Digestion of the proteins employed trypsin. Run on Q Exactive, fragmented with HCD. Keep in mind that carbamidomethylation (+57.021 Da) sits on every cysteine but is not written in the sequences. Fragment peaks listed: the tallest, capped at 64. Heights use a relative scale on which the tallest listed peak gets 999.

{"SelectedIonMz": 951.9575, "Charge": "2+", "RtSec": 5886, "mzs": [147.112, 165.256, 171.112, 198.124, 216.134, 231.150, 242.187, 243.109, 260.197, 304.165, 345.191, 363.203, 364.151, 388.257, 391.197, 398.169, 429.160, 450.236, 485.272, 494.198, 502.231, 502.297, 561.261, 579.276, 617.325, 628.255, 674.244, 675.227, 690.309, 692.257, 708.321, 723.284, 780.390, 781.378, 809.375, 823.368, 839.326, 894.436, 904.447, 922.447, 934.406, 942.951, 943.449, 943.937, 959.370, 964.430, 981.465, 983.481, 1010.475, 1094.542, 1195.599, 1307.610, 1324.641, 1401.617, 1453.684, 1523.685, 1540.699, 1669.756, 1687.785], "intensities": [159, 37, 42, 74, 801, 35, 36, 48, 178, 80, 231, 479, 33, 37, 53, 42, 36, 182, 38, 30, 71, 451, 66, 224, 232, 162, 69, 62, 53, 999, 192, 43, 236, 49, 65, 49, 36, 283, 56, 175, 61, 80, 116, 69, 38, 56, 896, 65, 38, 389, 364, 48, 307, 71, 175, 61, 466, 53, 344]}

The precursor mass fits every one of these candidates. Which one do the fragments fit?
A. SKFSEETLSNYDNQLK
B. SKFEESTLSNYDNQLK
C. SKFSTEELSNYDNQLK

Choice A, SKFSEETLSNYDNQLK. Ion types: b and y; matched: 21 for A, 18 for B and 18 for C.

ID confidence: 0.99
Peak identities:
* 147.112 = y1
* 198.124 = b2-18
* 216.134 = b2
* 242.187 = y2-18
* 243.109 = internal-NQ
* 260.197 = y2
* 345.191 = b3-18
* 363.203 = b3
* 364.151 = internal-FSE
* 388.257 = y3
* 450.236 = b4
* 485.272 = y4-17
* 502.297 = y4
* 579.276 = b5
* 617.325 = y5
* 690.309 = b6-18
* 708.321 = b6
* 780.390 = y6
* 781.378 = a7
* 809.375 = b7
* 894.436 = y7
* 904.447 = b8-18
* 922.447 = b8
* 942.951 = precursor-18^2+
* 943.449 = precursor-17^2+
* 964.430 = y8-17
* 981.465 = y8
* 1094.542 = y9
* 1195.599 = y10
* 1307.610 = y11-17
* 1324.641 = y11
* 1401.617 = b12
* 1453.684 = y12
* 1523.685 = y13-17
* 1669.756 = y14-18
* 1687.785 = y14